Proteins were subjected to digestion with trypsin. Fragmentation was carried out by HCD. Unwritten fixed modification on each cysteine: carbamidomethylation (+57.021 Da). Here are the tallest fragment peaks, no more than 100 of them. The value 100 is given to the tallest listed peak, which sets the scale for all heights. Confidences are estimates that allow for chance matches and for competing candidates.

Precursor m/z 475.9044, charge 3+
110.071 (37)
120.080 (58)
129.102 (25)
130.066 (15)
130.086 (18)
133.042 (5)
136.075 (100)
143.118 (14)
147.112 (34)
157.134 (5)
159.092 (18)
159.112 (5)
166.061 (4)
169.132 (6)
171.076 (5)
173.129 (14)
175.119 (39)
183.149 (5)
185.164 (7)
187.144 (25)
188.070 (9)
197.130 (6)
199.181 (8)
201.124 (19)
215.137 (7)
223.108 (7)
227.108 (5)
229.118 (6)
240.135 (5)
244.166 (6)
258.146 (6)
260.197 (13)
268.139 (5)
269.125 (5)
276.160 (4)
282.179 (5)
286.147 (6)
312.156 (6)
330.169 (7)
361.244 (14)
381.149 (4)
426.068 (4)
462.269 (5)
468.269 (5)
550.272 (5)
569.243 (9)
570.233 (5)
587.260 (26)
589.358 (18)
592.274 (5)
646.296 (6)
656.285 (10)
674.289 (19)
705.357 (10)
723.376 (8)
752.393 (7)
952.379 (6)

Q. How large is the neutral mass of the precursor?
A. 1424.691 Da = 3 × (m/z − 1.00728).

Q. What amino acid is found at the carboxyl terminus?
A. Lysine, i.e. K.

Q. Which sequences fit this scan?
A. ERWDSYDLTIK
Certainty: 99%

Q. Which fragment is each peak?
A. immonium Y = 136.08, y(1) = 147.11, b(4) = 587.26, y(1)-H2O = 129.10, internal LT-CO = 187.14, b(5) = 674.29, internal DL-CO = 201.12, y(5) = 589.36, immonium W = 159.09, y(1)-NH3 = 130.09, y(3) = 361.24, y(2) = 260.20, b(5)-H2O = 656.29, b(4)-H2O = 569.24, internal LT = 215.14, internal DLT = 330.17, a(5) = 646.30, internal LT-H2O = 197.13, b(2) = 286.15, internal DLT-H2O = 312.16, b(7) = 952.38, internal DL = 229.12, b(4)-NH3 = 570.23, b(2)-H2O = 268.14, b(2)-NH3 = 269.13

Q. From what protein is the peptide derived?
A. Protocadherin-1 (PCDH1, Q08174), residues 241 to 251.